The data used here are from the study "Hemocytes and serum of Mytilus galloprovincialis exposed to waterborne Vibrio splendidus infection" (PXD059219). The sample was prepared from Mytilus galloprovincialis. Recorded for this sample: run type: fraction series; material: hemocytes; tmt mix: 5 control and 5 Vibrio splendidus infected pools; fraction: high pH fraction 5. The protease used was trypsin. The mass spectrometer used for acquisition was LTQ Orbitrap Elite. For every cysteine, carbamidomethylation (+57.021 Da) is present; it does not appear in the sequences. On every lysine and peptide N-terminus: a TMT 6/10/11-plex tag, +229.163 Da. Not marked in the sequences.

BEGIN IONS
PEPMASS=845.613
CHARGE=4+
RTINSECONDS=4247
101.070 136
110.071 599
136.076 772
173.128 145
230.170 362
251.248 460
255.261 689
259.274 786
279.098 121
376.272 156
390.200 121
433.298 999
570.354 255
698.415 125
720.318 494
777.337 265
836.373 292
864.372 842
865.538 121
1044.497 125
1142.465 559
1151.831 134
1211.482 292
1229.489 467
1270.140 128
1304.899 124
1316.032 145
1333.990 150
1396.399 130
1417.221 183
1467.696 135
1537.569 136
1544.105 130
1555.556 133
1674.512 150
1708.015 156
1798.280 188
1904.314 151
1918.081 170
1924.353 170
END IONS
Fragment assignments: 433.298 = y2, 864.372 = b6, 136.076 = imm(Y), 110.071 = imm(H), 1142.465 = b8, 720.318 = b4, 1229.489 = b9, 230.170 = whole tag, 1211.482 = b9-18, 836.373 = a6, 777.337 = b5, 570.354 = y3, 376.272 = y1, 101.070 = imm(Q), 1044.497 = y7, 698.415 = y4, 279.098 = internal YD, 390.200 = b1
Best candidate: CTNDGSYDSIQCTGSHCYCADQHGK
Certainty: highly likely
Also possible: none in contention
Modified residues: only the fixed ones
Theoretical neutral mass: 3378.4164 Da
Matched intensity: 60%
Source protein: Thyroglobulin type-1 domain-containing protein (MGAL_10B089008, A0A8B6C4T2)
Species: Mytilus galloprovincialis
Neutral mass: 3378.423 Da